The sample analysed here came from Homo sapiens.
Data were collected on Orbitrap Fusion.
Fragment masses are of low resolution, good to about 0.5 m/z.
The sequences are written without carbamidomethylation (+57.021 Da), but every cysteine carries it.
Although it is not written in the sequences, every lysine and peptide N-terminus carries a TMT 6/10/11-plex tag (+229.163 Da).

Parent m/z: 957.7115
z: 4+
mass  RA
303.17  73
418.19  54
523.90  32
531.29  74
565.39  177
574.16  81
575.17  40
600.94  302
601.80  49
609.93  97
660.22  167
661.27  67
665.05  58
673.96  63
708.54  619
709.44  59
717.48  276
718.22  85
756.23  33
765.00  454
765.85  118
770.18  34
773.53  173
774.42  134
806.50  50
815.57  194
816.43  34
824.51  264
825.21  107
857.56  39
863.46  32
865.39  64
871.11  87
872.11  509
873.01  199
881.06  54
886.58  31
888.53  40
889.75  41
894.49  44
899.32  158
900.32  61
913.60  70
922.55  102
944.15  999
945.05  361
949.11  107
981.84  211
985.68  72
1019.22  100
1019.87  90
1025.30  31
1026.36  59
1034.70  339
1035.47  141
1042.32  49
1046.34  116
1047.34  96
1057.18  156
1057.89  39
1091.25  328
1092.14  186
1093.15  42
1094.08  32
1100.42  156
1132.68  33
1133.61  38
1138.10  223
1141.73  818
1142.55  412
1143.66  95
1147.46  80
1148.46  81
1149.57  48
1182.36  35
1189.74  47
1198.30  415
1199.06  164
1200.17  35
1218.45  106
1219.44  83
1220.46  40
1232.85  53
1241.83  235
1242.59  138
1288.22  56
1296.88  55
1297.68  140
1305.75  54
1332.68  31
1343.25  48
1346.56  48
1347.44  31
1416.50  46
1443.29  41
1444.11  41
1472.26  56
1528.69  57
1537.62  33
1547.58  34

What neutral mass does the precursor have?
Mass (neutral) 3826.817 Da, computed as (m/z − 1.00728) × 4.

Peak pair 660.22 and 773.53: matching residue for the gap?
Gap of 113.31 observed, consistent with residue mass 113.08 for leucine or isoleucine (L/I).

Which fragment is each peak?
303.17 (y2 +QR); 418.19 (y3 +D); 531.29 (y4 +L); 660.22 (y5 +E); 773.53 (y6 +L); 944.15 (y16^2); 1034.70 (y17^2 +T[Phospho]); 1091.25 (y18^2 +I); 1141.73 (y19^2 +T); 1198.30 (y20^2 +I); 1241.83 (y21^2 +S); 1305.75 (y22^2 +Q); 770.18 (b4); 899.32 (b5 +E); 1046.34 (b6 +F); 1147.46 (b7 +T); 1218.45 (b8 +A); 609.93 (b8^2); 1346.56 (b9 +Q); 717.48 (b10^2 +S); 824.51 (b12^2 +IT); 1443.29 (b22^2); 985.68 (y17-H3PO4^2); 1019.87 (b15^2 or b16-H3PO4^2); 661.27 (y5+i); 900.32 (b5+i); 1047.34 (b6+i); 1219.44 (b8+i); 1347.44 (b9+i)

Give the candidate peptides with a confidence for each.
1. YFDDEFTAQSITIT[Phospho]PPDRYDSLGLLELDQR	98%

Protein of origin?
RAC-beta serine/threonine-protein kinase (AKT2, P31751), residues 438 to 467.

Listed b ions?
b4, b5, b6, b7, b8, b9, b10, b12 and b22.

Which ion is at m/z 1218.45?
m/z 1218.45, ion b8, the first 8 residues (YFDDEFTA), charge 1+.